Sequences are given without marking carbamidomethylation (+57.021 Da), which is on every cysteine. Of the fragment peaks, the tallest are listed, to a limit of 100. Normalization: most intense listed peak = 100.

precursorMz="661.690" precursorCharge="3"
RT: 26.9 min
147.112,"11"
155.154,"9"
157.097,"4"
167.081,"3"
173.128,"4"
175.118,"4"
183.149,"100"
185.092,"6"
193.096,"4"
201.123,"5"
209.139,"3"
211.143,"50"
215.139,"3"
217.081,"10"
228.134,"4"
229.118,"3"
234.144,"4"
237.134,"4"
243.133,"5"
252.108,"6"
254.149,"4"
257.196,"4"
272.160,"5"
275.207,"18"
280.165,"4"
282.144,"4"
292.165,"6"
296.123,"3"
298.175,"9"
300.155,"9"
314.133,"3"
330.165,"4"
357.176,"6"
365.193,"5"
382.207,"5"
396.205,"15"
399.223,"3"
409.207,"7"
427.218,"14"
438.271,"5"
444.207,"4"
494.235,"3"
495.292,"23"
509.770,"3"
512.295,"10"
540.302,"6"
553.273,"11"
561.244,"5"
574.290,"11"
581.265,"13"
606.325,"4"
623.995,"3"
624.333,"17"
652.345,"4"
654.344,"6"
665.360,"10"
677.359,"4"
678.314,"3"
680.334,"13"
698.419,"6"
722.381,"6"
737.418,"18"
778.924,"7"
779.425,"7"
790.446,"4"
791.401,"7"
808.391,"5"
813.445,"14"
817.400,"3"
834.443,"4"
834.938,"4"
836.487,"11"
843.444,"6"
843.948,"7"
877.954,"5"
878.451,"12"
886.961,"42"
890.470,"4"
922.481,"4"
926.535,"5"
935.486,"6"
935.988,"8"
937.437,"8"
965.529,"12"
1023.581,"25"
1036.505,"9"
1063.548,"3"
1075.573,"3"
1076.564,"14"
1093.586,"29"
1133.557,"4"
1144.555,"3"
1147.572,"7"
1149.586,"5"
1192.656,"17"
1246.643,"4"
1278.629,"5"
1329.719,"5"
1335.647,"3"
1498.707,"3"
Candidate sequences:
1. (+26.02)-LASELNHVQEVLEGYKK - 0.75
Precursor neutral mass: 1982.048 Da
Ion assignments:
147.112 → y1
275.207 → y2
438.271 → y3
495.292 → y4
624.333 → y5
737.418 → y6
836.487 → y7
965.529 → y8
1093.586 → y9
1192.656 → y10
1329.719 → y11
665.360 → y11++
722.381 → y12++
778.924 → y13++
843.444 → y14++
886.961 → y15++
922.481 → y16++
211.143 → b2
298.175 → b3
427.218 → b4
540.302 → b5
654.344 → b6
791.401 → b7
396.205 → b7++
890.470 → b8
509.770 → b9++
1147.572 → b10
574.290 → b10++
1246.643 → b11
257.196 → y2-H2O
606.325 → y5-H2O
1075.573 → y9-H2O
1076.564 → y9-NH3
834.443 → y14-H2O++
834.938 → y14-NH3++
877.954 → y15-H2O++
878.451 → y15-NH3++
280.165 → b3-H2O
409.207 → b4-H2O
183.149 → a2
399.223 → a4
201.123 → EV-CO internal
209.139 → HV-CO internal
215.139 → EL-CO internal
217.081 → SE internal
228.134 → LN internal
229.118 → EV internal
237.134 → HV internal
243.133 → EL internal
252.108 → NH internal
282.144 → LEG-H2O internal
292.165 → YK internal
300.155 → LEG internal
330.165 → SEL internal
357.176 → ELN internal
365.193 → LNH internal
444.207 → SELN internal
494.235 → ELNH internal
779.425 → y13++ M+1
843.948 → y14++ M+1

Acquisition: Sample from Mus musculus. The sample: treatment: anti-MCCA antibody pull-down. Cleavage enzyme: trypsin. Peptides were fragmented with HCD and the spectra were recorded on Q Exactive.